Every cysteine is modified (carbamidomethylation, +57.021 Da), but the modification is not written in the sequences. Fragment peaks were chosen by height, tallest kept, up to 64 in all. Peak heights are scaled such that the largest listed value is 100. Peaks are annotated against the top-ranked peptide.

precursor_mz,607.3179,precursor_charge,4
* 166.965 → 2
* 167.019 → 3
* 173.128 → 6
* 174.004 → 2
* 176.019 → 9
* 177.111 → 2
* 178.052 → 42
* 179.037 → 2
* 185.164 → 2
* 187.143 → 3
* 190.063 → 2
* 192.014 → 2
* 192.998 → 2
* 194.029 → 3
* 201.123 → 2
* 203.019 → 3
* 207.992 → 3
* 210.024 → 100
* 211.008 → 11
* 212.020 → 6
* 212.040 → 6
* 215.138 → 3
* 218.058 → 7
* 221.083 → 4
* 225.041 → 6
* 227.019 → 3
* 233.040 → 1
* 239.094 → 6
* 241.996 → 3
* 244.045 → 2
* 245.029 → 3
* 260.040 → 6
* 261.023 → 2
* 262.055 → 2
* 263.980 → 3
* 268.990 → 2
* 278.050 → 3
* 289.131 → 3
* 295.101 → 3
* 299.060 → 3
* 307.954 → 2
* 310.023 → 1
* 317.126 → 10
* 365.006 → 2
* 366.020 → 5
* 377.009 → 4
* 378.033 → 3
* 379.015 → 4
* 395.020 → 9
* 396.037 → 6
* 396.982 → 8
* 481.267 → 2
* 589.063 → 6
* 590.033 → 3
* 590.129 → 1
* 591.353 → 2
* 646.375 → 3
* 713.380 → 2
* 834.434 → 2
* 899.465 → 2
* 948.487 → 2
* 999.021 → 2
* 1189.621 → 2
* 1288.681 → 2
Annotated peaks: nothing assigned
Best hit: no peptide assigned
Neutral mass: 2425.242 Da

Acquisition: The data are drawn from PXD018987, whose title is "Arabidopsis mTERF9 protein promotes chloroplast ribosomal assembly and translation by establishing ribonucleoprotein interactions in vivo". Sampled organism(s): Arabidopsis thaliana. The mass spectrometer was Q Exactive.